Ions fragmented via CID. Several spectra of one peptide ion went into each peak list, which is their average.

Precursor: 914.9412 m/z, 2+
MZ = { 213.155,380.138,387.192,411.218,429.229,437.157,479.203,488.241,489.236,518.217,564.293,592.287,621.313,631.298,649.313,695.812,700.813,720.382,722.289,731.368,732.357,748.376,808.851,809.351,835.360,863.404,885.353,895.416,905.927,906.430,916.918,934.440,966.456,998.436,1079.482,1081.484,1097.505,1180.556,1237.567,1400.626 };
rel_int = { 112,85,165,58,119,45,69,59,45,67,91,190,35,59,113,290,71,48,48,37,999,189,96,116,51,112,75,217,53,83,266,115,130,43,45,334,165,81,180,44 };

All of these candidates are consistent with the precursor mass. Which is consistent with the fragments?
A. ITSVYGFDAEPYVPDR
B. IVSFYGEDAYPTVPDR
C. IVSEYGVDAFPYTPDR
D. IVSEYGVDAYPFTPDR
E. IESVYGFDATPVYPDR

Answer D: IVSEYGVDAYPFTPDR.

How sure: very strong, 99%
Fragment ions: b2 (213.16), internal SEY (380.14), y3 (387.19), b4-H2O (411.22), b4 (429.23), internal SEYG (437.16), internal VSEY (479.20), y4 (488.24), a5 (564.29), b5 (592.29), a6 (621.31), b6-H2O (631.30), b6 (649.31), y12²⁺ (700.81), a7 (720.38), y6 (732.36), b7 (748.38), y14²⁺ (808.85), y14²⁺ 13C (809.35), b8 (863.40), y7 (895.42), precursor-H2O²⁺ (905.93), precursor-NH3²⁺ (906.43), b9 (934.44), y8 (966.46), b10-H2O (1079.48), y9 (1081.48), b10 (1097.51), y10 (1180.56), y11 (1237.57), y12 (1400.63)